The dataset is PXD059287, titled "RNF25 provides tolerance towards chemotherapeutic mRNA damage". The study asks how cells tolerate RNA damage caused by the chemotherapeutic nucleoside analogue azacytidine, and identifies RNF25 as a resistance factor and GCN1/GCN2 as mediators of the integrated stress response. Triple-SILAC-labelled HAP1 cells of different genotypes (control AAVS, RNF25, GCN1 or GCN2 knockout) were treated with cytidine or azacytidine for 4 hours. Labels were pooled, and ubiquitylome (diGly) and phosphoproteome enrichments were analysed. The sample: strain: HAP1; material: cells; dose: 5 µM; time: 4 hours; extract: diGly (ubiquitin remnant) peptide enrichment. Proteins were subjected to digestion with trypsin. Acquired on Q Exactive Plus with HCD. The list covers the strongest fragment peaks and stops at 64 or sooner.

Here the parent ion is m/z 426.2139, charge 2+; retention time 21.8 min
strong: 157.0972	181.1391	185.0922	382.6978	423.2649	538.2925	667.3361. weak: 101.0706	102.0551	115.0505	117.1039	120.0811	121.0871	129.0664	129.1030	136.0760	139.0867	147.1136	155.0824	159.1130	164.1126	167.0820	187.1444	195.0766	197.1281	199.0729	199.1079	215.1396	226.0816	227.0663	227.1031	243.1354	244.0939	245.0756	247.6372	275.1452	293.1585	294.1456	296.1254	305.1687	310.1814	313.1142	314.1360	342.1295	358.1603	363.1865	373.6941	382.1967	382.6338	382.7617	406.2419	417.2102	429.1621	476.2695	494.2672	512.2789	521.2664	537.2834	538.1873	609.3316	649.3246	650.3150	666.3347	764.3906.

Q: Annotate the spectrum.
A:
102.0551 Imm-E
157.0972 a2+
164.1126 y1-NH3+
167.0820 b2-H2O+
181.1391 y1+
185.0922 b2+
199.1079 int PE-CO
215.1396 int LE-CO
227.0663 int ED-H2O
227.1031 int PE
243.1354 int LE
245.0756 int ED
293.1585 y2-NH3+
296.1254 b3-H2O+
310.1814 y2+
314.1360 b3+
342.1295 int PED
358.1603 int EDL
373.6941 y6-H2O++
382.6978 y6++
406.2419 y3-NH3+
417.2102 precursor-H2O++
423.2649 y3+
429.1621 b4+
521.2664 y4-NH3+
538.2925 y4+
649.3246 y5-H2O+
650.3150 y5-NH3+
667.3361 y5+
764.3906 y6+

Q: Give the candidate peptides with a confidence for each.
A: SPEDLER(+6.02), 99%

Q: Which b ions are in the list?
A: b2, b3 and b4.

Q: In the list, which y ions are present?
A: y1, y2, y3, y4, y5 and y6.

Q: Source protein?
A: Homeobox protein SIX5 (SIX5, Q8N196), residues 283 to 289 (not unique: other genes encoding it, 1).

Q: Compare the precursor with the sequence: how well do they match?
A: The calculated m/z equals 426.2137; accordingly, the error equals +0.5 ppm.